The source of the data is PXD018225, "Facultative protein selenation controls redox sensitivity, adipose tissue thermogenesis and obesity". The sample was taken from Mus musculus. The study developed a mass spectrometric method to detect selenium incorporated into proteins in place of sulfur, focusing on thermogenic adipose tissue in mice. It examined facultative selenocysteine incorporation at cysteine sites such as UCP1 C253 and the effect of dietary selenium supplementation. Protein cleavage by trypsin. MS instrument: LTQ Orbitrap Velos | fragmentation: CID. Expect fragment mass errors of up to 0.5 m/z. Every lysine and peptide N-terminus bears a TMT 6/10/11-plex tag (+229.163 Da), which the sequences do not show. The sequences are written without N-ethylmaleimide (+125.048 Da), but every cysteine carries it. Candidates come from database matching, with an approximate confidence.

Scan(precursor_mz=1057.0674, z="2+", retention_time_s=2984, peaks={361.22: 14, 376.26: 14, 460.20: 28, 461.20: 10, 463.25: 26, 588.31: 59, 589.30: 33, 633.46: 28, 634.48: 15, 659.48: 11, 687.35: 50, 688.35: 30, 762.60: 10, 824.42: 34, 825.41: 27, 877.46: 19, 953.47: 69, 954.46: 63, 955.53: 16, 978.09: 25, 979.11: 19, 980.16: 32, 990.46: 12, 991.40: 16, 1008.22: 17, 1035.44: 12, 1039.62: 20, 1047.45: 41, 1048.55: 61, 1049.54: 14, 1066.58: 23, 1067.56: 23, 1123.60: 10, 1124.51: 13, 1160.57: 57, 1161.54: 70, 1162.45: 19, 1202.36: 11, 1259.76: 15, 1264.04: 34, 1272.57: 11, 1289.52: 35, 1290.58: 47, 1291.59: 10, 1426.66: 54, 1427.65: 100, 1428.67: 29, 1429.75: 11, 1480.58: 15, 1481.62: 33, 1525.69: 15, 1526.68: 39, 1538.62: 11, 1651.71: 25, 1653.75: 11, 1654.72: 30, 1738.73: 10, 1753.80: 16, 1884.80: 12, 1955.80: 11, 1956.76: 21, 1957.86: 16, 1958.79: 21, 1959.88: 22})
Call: MVQVHELGCEGISK 99%
PTMs: only the fixed ones
Molecular formula: C86[13C]8H155N21[15N]2O27S2
Precursor error: +4.2 ppm
Intensity explained: 38%
Cleavages seen: 11 of 13
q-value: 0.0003
Protein: Protein transport protein Sec23A (Sec23a, Q01405)
Species: Mus musculus
Precursor neutral mass: 2112.120 Da
Stretches of unproven order: C9-E10, G11-I12
Marked peaks:
m/z 376.26: y1
m/z 463.25: y2
m/z 633.46: y4
m/z 990.46: y6
m/z 1047.45: y7
m/z 1160.57: y8
m/z 1289.52: y9
m/z 1426.66: y10
m/z 1525.69: y11
m/z 1653.75: y12
m/z 877.46: y13++
m/z 361.22: b1
m/z 460.20: b2
m/z 588.31: b3
m/z 687.35: b4
m/z 824.42: b5
m/z 953.47: b6
m/z 1066.58: b7
m/z 1123.60: b8
m/z 1480.58: b10
m/z 1272.57: y9-NH3
m/z 461.20: b2 M+1
m/z 634.48: y4 M+1